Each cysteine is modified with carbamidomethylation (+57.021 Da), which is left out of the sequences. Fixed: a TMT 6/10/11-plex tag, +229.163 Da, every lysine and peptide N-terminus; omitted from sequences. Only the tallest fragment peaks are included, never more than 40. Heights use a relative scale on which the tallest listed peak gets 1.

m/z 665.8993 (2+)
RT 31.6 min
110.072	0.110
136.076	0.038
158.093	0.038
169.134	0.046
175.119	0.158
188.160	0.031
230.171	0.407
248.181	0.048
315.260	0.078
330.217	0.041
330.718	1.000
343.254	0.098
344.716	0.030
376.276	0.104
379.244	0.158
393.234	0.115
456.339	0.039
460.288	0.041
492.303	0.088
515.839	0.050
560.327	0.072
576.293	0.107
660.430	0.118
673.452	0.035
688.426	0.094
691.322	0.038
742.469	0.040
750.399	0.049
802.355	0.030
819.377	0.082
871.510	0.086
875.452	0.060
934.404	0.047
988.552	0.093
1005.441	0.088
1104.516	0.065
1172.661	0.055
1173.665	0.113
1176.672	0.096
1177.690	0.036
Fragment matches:
mz,ion
175.12,y1
460.29,y4
875.45,y8
988.55,y9
343.25,b1
456.34,b2
742.47,b5
871.51,b6
158.09,y1-NH3
315.26,a1
230.17,cleaved tag
Shortlist:
- ILGTQEITAR	99%
Calculated mass: 1329.7819 Da | Precursor error: +1.6 ppm | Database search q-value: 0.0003 | Source protein: EH domain-binding protein 1-like protein 1 (EHBP1L1, Q8N3D4) | Order not fixed by the main ion series: G3-Q5, I7-A9

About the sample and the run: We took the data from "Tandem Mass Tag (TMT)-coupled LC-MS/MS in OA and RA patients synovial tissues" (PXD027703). This one is from Homo sapiens. Conditions of this sample: run type: fraction series; material: synovial tissue; mixed groups: rheumatoid arthritis pools and osteoarthritis pools; extract: high pH reversed-phase peptide fraction. Peptides were produced with trypsin as the protease. The instrument in this experiment was Q Exactive; ions were fragmented by HCD.